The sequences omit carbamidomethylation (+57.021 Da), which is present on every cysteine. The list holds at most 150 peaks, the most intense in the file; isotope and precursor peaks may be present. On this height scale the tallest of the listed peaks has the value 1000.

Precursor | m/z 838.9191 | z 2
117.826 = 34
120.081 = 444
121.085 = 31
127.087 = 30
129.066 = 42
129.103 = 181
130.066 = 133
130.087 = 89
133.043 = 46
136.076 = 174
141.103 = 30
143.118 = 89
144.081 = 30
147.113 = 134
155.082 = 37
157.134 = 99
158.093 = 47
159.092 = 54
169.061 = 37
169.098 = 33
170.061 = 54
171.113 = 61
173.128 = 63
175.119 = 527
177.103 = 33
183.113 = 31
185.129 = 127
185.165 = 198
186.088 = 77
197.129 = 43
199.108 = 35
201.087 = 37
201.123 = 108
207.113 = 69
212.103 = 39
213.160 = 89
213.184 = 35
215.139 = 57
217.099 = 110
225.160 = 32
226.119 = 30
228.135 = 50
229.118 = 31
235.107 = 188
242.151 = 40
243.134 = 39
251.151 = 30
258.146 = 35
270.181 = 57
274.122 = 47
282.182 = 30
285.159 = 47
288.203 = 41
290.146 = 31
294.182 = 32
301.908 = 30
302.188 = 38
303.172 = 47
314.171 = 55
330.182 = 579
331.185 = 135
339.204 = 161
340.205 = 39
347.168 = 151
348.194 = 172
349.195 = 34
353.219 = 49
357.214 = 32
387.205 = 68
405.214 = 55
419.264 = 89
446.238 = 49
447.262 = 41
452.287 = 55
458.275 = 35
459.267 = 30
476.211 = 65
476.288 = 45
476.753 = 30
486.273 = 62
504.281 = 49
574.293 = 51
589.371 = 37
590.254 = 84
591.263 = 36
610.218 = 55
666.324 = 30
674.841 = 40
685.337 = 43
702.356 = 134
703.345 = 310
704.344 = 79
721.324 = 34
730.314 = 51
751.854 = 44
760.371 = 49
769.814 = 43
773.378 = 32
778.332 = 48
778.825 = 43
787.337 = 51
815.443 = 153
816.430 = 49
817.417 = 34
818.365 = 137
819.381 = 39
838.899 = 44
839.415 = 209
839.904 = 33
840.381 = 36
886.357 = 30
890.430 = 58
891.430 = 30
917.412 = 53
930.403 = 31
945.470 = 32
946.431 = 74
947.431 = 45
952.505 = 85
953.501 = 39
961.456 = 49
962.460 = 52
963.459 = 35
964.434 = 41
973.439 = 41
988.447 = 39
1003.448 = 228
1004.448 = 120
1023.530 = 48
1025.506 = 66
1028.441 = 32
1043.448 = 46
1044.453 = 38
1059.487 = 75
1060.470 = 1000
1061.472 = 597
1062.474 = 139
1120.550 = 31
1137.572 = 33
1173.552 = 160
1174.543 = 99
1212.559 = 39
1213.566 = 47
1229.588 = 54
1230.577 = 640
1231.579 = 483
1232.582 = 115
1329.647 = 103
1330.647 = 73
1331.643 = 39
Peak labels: 175.12 is y1, 290.15 is y2, 347.17 is y3, 476.21 is y4, 590.25 is y5, 703.35 is y6, 818.37 is y7, 946.43 is y8, 1003.45 is y9, 1060.47 is y10, 1173.55 is y11, 1230.58 is y12, 1329.65 is y13, 235.11 is b2, 348.19 is b3, 447.26 is b4, 504.28 is b5, 158.09 is y1-17, 685.34 is y6-18, 1043.45 is y10-17, 1212.56 is y12-18, 217.10 is b2-18, 330.18 is b3-18, 486.27 is b5-18, 207.11 is a2, 419.26 is a4, 476.29 is a5, 143.12 is int(GI-28), 171.11 is int(GI), 173.13 is int(SL-28), 183.11 is int(SL-18), 185.17 is int(LV-28), 186.09 is int(GQ), 201.12 is int(SL), 213.16 is int(LV), 228.14 is int(LN), 229.12 is int(DL), 270.18 is int(LVG), 285.16 is int(GIGG), 357.21 is int(SLVG), 120.08 is F immonium, 121.09 is F immonium isotope, 331.19 is b3-18 isotope, 349.20 is b3 isotope, 591.26 is y5 isotope, 704.34 is y6 isotope, 947.43 is y8 isotope, 1004.45 is y9 isotope, 1044.45 is y10-17 isotope, 1061.47 is y10 isotope, 1062.47 is y10 2nd isotope, 1213.57 is y12-18 isotope, 1231.58 is y12 isotope, 1232.58 is y12 2nd isotope, 1330.65 is y13 isotope, 1331.64 is y13 2nd isotope
Call: FSLVGIGGQDLNEGN[+0.9840]R - confident
Modified residues: deamidation on N15
Elemental formula: C71H113N21O26
Mass error: +4.2 ppm
Matched intensity: 62%
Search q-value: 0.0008
Protein: Plastin-2 (LCP1, P13796)
Measured neutral mass: 1675.824 Da
Order not fixed by the main ion series: F1-S2

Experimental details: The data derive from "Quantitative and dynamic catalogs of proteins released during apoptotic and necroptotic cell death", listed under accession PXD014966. Material from Homo sapiens was analysed. Sample conditions: time: 3 h; method: label-free. Proteolytic enzyme: trypsin. Fragmented by HCD.